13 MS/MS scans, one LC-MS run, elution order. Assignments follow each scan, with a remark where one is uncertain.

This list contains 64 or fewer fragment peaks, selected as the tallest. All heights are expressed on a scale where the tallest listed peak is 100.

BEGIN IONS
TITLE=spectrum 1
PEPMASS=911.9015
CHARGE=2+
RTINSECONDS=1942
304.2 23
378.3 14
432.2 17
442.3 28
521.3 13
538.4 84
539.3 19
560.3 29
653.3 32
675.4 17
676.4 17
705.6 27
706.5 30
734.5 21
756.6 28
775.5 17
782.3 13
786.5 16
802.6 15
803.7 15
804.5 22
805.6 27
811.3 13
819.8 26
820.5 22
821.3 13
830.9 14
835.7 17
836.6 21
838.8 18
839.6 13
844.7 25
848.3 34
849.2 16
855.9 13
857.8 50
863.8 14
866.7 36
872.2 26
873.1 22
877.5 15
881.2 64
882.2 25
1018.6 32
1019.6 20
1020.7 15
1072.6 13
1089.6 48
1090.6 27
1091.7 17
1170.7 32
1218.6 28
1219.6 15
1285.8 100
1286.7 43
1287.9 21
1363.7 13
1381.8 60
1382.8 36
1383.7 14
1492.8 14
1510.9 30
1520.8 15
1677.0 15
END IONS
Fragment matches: y_3 = 378.3, b_4 = 442.3, y_4-NH3 = 521.3, y_4 = 538.4, y_4 iso1 = 539.3, y_5 = 653.3, a_6 = 706.5, b_6 = 734.5, b_13++ = 803.7, y_6 = 804.5, b_7 = 805.6, y_8 = 1018.6, y_9-NH3 = 1072.6, y_9 = 1089.6, y_9 iso1 = 1090.6, b_10 = 1170.7, y_10 = 1218.6, y_10 iso1 = 1219.6, b_11 = 1285.8, b_11 iso1 = 1286.7, y_11 = 1381.8, y_11 iso1 = 1382.8
Sequence: LAKEYEATLEDC[Carbamidomethyl]C[Carbamidomethyl]AK with a sodium ion in place of a proton (+21.982 Da); the site is not settled
Probability correct: 90%

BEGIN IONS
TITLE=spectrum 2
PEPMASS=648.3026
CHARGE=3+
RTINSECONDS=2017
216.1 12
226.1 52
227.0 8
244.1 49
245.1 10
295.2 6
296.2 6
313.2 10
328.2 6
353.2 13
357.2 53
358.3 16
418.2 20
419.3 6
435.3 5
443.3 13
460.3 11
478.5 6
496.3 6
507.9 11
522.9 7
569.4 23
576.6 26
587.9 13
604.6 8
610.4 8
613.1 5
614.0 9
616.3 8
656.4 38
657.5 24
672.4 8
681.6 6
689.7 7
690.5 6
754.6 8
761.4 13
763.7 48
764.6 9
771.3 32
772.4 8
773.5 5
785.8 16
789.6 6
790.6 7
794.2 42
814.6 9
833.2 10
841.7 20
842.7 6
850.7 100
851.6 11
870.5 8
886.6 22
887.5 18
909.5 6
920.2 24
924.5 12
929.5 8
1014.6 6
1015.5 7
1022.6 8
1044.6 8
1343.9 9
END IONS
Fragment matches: a_2 = 216.1, b_2-H2O or y_2-H2O = 226.1, y_2 or b_2 = 244.1, b_8+++ = 353.2, y_3 = 357.2, y_3 iso1 = 358.3, b_3 = 418.2, b_3 iso1 = 419.3, y_12+++ = 460.3, y_9++ = 507.9, y_5 = 569.4, y_10++ = 576.6, y_15+++ = 610.4, y_6 = 656.4, y_12++ = 689.7, y_13++ = 763.7, y_7 = 771.3, y_7 iso1 = 772.4, b_13++ = 794.2, y_14++ or b_14++ = 850.7, y_8 = 886.6, b_7 = 929.5, y_9 = 1014.6
Sequence: NEC[Propionamide]FLNHKDDSPDLPK
Probability correct: 70%

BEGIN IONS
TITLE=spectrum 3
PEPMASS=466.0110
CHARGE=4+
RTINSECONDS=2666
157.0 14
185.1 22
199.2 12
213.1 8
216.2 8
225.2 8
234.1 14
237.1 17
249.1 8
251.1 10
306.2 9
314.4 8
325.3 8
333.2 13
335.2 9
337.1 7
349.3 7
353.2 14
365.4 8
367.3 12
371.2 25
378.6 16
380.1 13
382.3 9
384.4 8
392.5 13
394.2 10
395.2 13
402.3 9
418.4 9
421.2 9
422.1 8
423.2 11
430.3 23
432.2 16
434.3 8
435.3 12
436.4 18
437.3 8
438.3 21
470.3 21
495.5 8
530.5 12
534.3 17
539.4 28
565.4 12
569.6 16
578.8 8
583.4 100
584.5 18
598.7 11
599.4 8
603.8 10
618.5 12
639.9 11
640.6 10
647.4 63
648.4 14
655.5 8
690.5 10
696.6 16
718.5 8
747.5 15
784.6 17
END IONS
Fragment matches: y_2-H2O = 216.2, b_3-H2O or y_3-H2O = 353.2, y_3 or b_3 = 371.2, y_4 = 470.3, b_4 = 534.3, y_9++ = 539.4, y_5-H2O = 565.4, y_5 = 583.4, y_5 iso1 = 584.5, b_10++ = 639.9, b_5 = 647.4, b_5 iso1 = 648.4, y_11-H2O++ = 655.5, y_6 or b_11++ = 696.6
Sequence: DRVYIHPFHLLVHSK
Probability correct: 99%
PTMs: none
Calculated mass: 1860.0159 Da
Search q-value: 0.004
Peptide ends: one end was not made by the enzyme

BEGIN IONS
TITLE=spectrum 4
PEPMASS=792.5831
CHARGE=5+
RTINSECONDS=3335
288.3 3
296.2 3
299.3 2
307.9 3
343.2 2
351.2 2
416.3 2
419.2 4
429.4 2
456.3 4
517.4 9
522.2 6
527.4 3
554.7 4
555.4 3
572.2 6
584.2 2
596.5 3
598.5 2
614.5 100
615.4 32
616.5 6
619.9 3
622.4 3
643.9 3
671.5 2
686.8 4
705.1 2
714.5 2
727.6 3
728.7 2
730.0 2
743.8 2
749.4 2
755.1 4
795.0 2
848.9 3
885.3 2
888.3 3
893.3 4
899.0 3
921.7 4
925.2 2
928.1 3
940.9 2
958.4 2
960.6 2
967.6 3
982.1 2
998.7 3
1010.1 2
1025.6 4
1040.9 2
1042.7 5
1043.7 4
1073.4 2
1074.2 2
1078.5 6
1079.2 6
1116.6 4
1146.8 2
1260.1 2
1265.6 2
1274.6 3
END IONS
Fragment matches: y_2 = 288.3, y_3 = 416.3, y_4 = 517.4, b_5 = 572.2, y_5 = 614.5, y_5 iso1 = 615.4, b_6 = 671.5, y_6 = 727.6, y_9-NH3 = 1025.6, y_9 = 1042.7, y_9 iso1 = 1043.7
Sequence: DNENVVNEYSSHLEKHQLYIHETVNSNIPTKLR and a calcium ion in place of two protons (+37.947 Da), position not fixed by the fragments
Probability correct: 40%

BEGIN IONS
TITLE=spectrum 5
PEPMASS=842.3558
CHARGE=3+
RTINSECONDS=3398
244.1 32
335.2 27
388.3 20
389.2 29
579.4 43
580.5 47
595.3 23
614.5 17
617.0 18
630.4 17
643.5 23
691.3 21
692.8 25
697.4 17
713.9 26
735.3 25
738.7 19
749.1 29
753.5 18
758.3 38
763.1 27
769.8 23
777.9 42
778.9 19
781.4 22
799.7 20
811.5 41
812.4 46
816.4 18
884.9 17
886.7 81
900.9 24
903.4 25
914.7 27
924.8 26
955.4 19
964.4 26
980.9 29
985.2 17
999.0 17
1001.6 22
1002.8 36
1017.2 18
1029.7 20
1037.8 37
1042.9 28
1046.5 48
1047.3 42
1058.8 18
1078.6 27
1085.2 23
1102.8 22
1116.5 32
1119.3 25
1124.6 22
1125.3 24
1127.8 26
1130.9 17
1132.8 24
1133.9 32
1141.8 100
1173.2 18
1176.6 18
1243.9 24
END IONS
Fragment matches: y_2 = 244.1, b_3 = 335.2, y_5 = 630.4, b_6-H2O = 691.3, y_7 = 758.3, b_12++ = 763.1, b_13-H2O++ = 811.5, y_8 = 886.7, y_9 = 1001.6, y_17++ = 1046.5, b_18++ = 1085.2, y_19++ = 1124.6, b_19++ = 1141.8
Sequence: YNGVFQEC[Carbamidomethyl]C[Carbamidomethyl]QAEDKGAC[Carbamidomethyl]LLPK, carrying a calcium ion in place of two protons (+37.947 Da) at an undetermined site
Probability correct: 40%

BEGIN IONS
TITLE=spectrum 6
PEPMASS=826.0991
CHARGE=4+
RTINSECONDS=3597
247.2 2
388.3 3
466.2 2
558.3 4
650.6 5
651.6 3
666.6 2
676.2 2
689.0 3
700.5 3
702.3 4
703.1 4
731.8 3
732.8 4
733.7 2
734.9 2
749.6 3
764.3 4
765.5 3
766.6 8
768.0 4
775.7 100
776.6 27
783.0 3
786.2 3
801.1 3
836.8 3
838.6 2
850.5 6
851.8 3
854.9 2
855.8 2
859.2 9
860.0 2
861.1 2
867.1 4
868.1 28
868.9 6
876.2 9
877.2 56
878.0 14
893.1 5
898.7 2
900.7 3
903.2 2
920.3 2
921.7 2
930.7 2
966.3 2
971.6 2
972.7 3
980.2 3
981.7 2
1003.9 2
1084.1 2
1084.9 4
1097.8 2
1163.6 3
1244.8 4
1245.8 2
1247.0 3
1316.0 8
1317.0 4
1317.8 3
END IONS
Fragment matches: y_3 = 388.3, y_5 = 650.6, y_6 = 749.6, y_13++ = 775.7, b_14-H2O++ = 868.1, b_14++ = 877.2, y_8 = 921.7, y_9 = 1084.9, y_10 = 1244.8, y_10 iso1 = 1245.8, y_11 = 1316.0, y_11 iso1 = 1317.0
Sequence: EYEATLEDC[Carbamidomethyl]C[Carbamidomethyl]AKEDPHAC[Carbamidomethyl]YATVFDKLK plus a calcium ion in place of two protons (+37.947 Da), site not determined
Probability correct: 90%

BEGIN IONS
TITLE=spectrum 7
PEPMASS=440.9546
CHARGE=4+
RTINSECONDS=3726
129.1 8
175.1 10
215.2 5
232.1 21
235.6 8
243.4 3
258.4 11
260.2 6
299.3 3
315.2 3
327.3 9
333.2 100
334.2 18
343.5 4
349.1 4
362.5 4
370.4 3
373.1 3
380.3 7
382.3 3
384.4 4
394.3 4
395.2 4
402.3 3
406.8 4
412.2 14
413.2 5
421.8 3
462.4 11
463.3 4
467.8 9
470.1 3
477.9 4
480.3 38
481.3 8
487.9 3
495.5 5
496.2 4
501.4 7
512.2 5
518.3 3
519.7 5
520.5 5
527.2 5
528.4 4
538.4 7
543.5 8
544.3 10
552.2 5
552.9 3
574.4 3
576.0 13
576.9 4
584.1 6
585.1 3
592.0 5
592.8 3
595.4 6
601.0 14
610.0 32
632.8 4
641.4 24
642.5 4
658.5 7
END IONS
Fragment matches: no ion series assigned
Sequence: unidentified

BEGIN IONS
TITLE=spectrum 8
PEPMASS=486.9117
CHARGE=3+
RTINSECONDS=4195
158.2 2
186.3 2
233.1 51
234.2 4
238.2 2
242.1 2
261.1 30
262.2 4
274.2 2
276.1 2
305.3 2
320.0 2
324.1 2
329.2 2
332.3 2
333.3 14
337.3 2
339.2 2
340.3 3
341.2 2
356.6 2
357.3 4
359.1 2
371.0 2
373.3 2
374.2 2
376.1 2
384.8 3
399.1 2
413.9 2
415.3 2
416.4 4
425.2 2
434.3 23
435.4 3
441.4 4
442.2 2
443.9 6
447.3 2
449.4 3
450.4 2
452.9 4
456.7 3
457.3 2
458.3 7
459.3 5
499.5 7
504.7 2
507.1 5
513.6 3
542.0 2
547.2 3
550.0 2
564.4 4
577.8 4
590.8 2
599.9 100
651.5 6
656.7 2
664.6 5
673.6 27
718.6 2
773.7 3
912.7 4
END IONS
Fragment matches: no ion series assigned
Sequence: unidentified

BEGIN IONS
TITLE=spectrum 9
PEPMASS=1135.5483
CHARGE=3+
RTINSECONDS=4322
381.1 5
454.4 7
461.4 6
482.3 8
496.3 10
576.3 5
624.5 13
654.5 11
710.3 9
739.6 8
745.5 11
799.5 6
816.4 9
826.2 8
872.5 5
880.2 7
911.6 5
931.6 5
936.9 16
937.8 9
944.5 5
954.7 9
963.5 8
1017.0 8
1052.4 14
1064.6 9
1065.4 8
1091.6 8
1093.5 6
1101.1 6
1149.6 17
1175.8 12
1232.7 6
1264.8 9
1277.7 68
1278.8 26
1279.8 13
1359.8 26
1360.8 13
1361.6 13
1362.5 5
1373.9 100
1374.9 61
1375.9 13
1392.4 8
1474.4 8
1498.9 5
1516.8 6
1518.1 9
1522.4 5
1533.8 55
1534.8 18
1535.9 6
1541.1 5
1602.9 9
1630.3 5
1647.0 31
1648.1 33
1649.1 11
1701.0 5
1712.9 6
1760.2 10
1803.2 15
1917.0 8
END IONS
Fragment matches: b_6 = 624.5, b_14++ = 745.5, b_17++ = 880.2, b_18++ = 936.9, b_9 = 954.7, y_19++ = 1064.6, b_10 = 1091.6, y_10 = 1175.8, b_12 = 1277.7, b_12 iso1 = 1278.8, y_12 = 1373.9, y_12 iso1 = 1374.9, y_13-NH3 = 1516.8, y_13 = 1533.8, y_13 iso1 = 1534.8, b_15 = 1602.9, y_14 = 1647.0, y_14 iso1 = 1648.1, y_16 = 1803.2
Sequence: KPPDADGC[Carbamidomethyl]LHADPDLGVLC[Carbamidomethyl]PTGC[Propionamide]QLQDTLVK
Probability correct: 70%

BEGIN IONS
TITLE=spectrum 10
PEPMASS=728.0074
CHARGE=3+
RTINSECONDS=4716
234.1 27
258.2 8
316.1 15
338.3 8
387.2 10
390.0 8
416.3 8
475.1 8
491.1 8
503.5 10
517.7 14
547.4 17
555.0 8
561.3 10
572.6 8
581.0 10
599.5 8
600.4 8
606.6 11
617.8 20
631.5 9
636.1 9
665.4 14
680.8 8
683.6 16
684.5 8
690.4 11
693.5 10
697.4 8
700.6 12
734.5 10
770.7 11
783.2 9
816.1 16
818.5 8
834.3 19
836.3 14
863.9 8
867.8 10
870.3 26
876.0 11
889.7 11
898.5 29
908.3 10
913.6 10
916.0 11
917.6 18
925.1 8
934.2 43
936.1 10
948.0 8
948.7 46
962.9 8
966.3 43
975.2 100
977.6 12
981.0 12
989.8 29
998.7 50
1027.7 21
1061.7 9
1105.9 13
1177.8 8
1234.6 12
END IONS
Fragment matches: y_2 = 234.1, b_3 = 316.1, b_4 = 387.2, y_8++ = 475.1, b_10++ = 561.3, y_10++ = 581.0, y_15+++ = 599.5, b_11++ = 617.8, b_6 = 697.4, y_15++ = 898.5, b_16++ = 917.6, y_16++ = 934.2, y_8 = 948.7, b_17-H2O++ = 966.3, b_17++ = 975.2, y_17++ = 998.7, y_9 = 1061.7, b_11 = 1234.6
Sequence: DAEAFYASEVLPINFKDSK with a potassium ion in place of a proton (+37.956 Da); the site is not settled
Probability correct: 90%

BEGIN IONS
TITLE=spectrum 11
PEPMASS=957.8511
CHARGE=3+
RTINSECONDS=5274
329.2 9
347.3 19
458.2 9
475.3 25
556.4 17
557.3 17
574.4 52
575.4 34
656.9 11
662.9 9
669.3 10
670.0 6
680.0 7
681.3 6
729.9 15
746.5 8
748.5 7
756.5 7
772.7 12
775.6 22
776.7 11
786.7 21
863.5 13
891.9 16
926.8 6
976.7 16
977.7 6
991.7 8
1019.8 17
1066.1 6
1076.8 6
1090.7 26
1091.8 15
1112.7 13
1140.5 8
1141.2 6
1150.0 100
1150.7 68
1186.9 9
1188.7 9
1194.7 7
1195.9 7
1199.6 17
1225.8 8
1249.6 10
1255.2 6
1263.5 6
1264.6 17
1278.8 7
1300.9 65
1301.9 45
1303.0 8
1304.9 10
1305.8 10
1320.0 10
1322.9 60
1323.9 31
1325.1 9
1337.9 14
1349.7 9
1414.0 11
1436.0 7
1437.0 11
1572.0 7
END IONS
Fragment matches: b_3-H2O = 329.2, y_3 or b_3 = 347.3, b_4-NH3 = 458.2, b_4 = 475.3, b_5-H2O = 556.4, b_15+++ or b_5-NH3 = 557.3, b_5 = 574.4, b_13++ = 729.9, y_7 = 775.6, y_7 iso1 = 776.7, b_14++ = 786.7, b_16++ = 891.9, b_18++ = 991.7, y_9 = 1019.8, b_10-NH3 = 1076.8, y_10 = 1090.7, y_10 iso1 = 1091.8, y_21++ = 1150.0, a_11 = 1194.7, y_22++ = 1199.6, y_12 = 1300.9, y_12 iso1 = 1301.9, b_24++ = 1320.0, y_13 = 1414.0, b_14 = 1572.0
Sequence: FAQKVPTAHLEDVLPLAEDITTILSK with a sodium ion in place of a proton (+21.982 Da); the site is not settled
Probability correct: 90%

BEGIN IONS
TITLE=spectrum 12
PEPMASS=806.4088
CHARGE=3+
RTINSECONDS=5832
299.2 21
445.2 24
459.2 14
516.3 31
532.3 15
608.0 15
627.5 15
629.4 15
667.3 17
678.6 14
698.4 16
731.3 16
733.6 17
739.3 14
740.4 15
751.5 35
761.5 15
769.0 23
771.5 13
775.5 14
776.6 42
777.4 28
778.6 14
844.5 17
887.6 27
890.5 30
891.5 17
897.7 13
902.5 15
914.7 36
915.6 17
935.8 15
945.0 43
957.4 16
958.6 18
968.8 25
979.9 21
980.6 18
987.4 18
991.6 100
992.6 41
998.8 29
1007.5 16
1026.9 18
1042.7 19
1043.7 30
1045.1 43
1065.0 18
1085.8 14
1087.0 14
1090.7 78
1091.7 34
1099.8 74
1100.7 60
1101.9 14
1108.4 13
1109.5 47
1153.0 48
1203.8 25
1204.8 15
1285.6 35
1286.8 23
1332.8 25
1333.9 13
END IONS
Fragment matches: y_4 = 445.2, b_4 = 459.2, y_5 = 516.3, b_11++ = 608.0, b_6-H2O = 627.5, y_6 = 629.4, b_7-H2O = 698.4, y_13++ = 731.3, y_21+++ = 769.0, y_7 = 776.6, b_8 = 844.5, y_8 = 890.5, y_8 iso1 = 891.5, b_18++ = 987.4, y_9 = 991.6, y_9 iso1 = 992.6, b_10 = 1085.8, y_10 = 1090.7, y_10 iso1 = 1091.7, y_20++ = 1109.5, y_21++ = 1153.0, y_11 = 1203.8, y_11 iso1 = 1204.8, y_12 = 1332.8, y_12 iso1 = 1333.9
Sequence: ISEEADAKLKEIVTNFLAGFEA with a sodium ion in place of a proton (+21.982 Da) (unlocalised)
Probability correct: 90%

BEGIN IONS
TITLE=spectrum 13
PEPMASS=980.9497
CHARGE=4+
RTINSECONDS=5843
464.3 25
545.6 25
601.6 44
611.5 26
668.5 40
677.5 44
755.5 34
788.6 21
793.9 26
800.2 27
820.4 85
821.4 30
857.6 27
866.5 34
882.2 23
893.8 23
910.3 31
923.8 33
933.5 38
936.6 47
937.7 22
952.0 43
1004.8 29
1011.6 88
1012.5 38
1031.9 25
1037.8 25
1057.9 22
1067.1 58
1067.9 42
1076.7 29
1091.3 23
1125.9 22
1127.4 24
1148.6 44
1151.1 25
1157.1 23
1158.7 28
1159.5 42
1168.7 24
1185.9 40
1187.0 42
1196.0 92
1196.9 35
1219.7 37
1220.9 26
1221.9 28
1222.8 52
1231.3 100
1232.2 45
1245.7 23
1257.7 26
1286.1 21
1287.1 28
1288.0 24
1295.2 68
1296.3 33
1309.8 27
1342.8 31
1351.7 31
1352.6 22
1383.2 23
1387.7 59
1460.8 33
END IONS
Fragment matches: y_6 = 668.5, y_7 = 755.5, b_7 = 820.4, b_7 iso1 = 821.4, b_8 = 933.5, y_10 = 1011.6, y_10 iso1 = 1012.5, b_19++ = 1037.8, y_18++ = 1067.1, b_10 = 1148.6, y_11 = 1158.7, y_21++ = 1196.0, b_11 = 1219.7, y_22++ = 1231.3, y_12 = 1257.7, y_23-H2O++ = 1286.1, y_23++ = 1295.2, y_24++ = 1351.7, b_13 = 1460.8
Sequence: DLDKANYLSQALQAGTVWVNC[Carbamidomethyl]YDVFGAQSPFGGYK, carrying a calcium ion in place of two protons (+37.947 Da) at an undetermined site
Probability correct: 40%

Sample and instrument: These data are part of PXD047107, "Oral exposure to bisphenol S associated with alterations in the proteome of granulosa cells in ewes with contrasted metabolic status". Sample species: Ovis aries. Experimental condition: strain: Ile-de-France; material: granulosa cells from preovulatory follicles; fraction: gel band 2. Digestion was done with trypsin. Mass spectrometer: LTQ Orbitrap Velos. MS2 resolution: low (0.5 m/z tolerance).